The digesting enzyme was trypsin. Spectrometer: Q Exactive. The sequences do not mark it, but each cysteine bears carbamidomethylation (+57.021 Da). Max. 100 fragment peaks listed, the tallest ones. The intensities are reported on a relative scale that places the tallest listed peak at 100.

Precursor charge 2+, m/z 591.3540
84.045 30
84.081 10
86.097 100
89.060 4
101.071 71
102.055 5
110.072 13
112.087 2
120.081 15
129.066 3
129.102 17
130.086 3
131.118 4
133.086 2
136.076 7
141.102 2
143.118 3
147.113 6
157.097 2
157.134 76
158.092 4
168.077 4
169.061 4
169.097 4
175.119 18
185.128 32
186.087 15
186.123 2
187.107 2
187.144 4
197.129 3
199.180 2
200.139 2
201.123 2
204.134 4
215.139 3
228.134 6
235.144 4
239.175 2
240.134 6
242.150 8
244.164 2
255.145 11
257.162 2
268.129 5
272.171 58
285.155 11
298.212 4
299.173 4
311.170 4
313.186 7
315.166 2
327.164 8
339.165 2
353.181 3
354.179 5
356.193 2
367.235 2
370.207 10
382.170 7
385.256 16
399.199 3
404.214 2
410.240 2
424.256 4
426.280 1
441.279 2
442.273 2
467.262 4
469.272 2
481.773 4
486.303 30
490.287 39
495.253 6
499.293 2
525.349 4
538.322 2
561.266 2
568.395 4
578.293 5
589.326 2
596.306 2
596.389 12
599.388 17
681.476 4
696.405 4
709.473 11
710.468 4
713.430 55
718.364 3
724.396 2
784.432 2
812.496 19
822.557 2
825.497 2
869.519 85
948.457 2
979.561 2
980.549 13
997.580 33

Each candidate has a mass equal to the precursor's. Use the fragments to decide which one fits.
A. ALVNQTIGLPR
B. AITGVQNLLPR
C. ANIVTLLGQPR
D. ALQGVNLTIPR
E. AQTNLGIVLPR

D fits best. The b and y ion matches total 7 for A, 7 for B, 6 for C, 15 for D and 4 for E.

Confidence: almost certain, 99%
Assignments: Q-17 immonium at 84.045 | L/I immonium at 86.097 | Q immonium at 101.071 | R-17 immonium at 112.087 | GV-28 internal at 129.102 | GV internal at 157.097 | a2 at 157.134 | y1-17 at 158.092 | y1 at 175.119 | b2 at 185.128 | QG internal at 186.087 | LT-28 internal at 187.144 | LT-18 internal at 197.129 | NL-28 internal at 200.139 | LT internal at 215.139 | NL internal at 228.134 | LQ internal at 242.150 | y2-17 at 255.145 | y2 at 272.171 | QGV internal at 285.155 | LQG internal at 299.173 | b3 at 313.186 | b4-17 at 353.181 | b4 at 370.207 | y3 at 385.256 | QGVN internal at 399.199 | a5 at 441.279 | b5 at 469.272 | y4 at 486.303 | y9-18(2+) at 490.287 | y9(2+) at 499.293 | y5 at 599.388 | b7 at 696.405 | y6 at 713.430 | y7 at 812.496 | y8 at 869.519 | y9-18 at 979.561 | y9-17 at 980.549 | y9 at 997.580